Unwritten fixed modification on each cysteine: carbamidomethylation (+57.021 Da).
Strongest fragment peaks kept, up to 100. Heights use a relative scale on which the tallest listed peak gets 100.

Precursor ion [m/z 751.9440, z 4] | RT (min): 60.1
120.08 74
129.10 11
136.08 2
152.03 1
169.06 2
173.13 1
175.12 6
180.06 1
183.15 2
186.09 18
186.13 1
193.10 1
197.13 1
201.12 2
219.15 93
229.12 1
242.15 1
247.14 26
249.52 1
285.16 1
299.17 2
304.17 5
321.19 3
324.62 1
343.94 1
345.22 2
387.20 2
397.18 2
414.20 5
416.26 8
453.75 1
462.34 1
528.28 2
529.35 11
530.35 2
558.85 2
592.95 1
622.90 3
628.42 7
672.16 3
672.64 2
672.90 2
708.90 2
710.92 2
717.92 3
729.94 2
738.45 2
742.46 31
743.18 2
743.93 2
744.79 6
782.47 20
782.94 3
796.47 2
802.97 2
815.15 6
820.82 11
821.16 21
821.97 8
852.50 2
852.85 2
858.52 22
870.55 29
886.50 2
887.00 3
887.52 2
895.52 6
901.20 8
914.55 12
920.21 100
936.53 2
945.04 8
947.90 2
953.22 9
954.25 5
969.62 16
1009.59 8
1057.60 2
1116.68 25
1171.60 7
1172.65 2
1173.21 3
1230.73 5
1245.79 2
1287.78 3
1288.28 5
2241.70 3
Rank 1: FVGQLDISIARLKTSMKFVKNVIAGIR
Estimated probability: 0.99
Mods: none; Explained intensity: 80%; Bonds covered: 17 of 26; From protein: Collectin-10 (COLEC10, Q9Y6Z7); Protein positions: 127-153; Organism: Homo sapiens; Neutral mass: 3003.747 Da; Stretches of unproven order: S8-M16, G25-I26
Interpreted peaks:
  120.08 imm(F)
  173.13 int(IS-CO)
  175.12 y1+
  186.09 int(GQ)
  201.12 int(IS)
  219.15 a2+
  229.12 int(LD)
  242.15 int(QL)
  247.14 b2+
  285.16 int(VGQ)
  299.17 int(GQL)
  304.17 b3+
  345.22 y3+
  414.20 int(GQLD)
  416.26 y4+
  528.28 b5-NH3+
  529.35 y5+
  558.85 y10++
  622.90 y11++
  628.42 y6+
  742.46 y7+
  744.79 y20+++
  782.47 y21+++
  820.82 y22+++
  821.16 y22+++ 13C
  858.52 y23+++
  870.55 y8+
  887.52 b24+++
  901.20 y24+++
  920.21 y25+++
  936.53 b17-NH3++
  945.04 b17++
  953.22 y26+++
  969.62 y9+
  1116.68 y10+
  1173.21 y21++
  1230.73 y22++

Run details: The sample was taken from Homo sapiens. Protease for the digest: trypsin. MS2 fragmentation method: HCD.